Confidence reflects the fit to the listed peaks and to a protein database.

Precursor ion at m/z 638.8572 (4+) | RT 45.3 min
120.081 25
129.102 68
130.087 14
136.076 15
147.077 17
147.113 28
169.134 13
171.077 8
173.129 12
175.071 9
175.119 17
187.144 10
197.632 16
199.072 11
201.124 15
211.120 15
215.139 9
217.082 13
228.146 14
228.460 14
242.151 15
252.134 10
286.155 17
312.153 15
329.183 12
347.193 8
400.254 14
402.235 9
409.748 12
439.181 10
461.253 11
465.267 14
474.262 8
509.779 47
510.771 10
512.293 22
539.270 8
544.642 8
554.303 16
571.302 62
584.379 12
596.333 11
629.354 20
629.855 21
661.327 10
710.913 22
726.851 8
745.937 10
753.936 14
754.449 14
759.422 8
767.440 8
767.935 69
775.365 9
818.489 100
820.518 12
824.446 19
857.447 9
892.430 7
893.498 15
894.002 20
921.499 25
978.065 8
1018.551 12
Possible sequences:
- ARPPPPSTLLRPHNPPGPVPMAPR - strong, 90%
Modified residues: none
Theoretical neutral mass: 2551.3958 Da
Mass error: +1.5 ppm
Share of listed intensity explained: 37%
Backbone bonds with an ion: 8 of 23
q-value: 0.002
Source protein: Zinc finger protein 48 (ZNF48, Q96MX3)
Neutral mass: 2551.400 Da
Order not fixed by the main ion series: A1-R2, P3-H13, P18-V19, P20-P23
Peak assignments: 767.935 = b(14)²⁺, 571.302 = y(5), 509.779 = y(10)²⁺, 921.499 = y(9), 710.913 = b(13)²⁺, 512.293 = b(14)³⁺, 894.002 = b(17)²⁺+i, 824.446 = y(8), 175.119 = y(1), 286.155 = y(5)²⁺, 211.120 = b(2)-NH3, 893.498 = b(17)²⁺, 228.146 = b(2), 1018.551 = y(10), 461.253 = y(9)²⁺, 252.134 = PPG internal, 544.642 = b(15)³⁺, 759.422 = b(14)-NH3²⁺

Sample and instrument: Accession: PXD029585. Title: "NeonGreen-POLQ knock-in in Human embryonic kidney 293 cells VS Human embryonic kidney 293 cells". Material from Homo sapiens was analysed. Recorded for this sample: strain: HEK-293T; material: nuclear extract; extract: mNeonGreen-Trap immunoprecipitation. enzyme=trypsin. Recorded with HCD fragmentation (instrument: Orbitrap Exploris 480).